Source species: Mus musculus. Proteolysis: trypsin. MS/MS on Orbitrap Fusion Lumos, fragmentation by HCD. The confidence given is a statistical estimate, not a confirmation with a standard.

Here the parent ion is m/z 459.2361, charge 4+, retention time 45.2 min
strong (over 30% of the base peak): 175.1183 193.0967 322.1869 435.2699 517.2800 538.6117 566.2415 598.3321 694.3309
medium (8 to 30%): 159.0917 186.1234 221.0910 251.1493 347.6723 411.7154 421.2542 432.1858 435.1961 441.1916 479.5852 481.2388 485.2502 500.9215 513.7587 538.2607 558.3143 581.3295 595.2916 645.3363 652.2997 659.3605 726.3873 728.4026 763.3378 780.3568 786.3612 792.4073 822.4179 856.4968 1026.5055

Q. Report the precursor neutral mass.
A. 1832.915 Da = 4 × (m/z − 1.00728).

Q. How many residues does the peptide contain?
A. Residue count: 14.

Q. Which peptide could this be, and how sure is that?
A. GYLM[+15.9949]RVEFKKMMER (99%)

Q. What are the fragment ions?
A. y1 (175.1183), a2 (193.0967), b2 (221.0910), y5(2+) (347.6723), y6(2+) (411.7154), y3 (435.1961), y7(2+) (485.2502), y11(3+) (500.9215), y12(3+) (538.6117), y4 (566.2415), y5 (694.3309), y6 (822.4179)
Further peaks fit a co-eluting peptide: HLTEGNQYLFR, charge 3, m/z 459.90; its peaks: b2 (251.1493), y2 (322.1869), y3 (435.2699), b4 (481.2388), b5 (538.2607), y4 (598.3321), b6 (652.2997), y5 (726.3873), b7 (780.3568)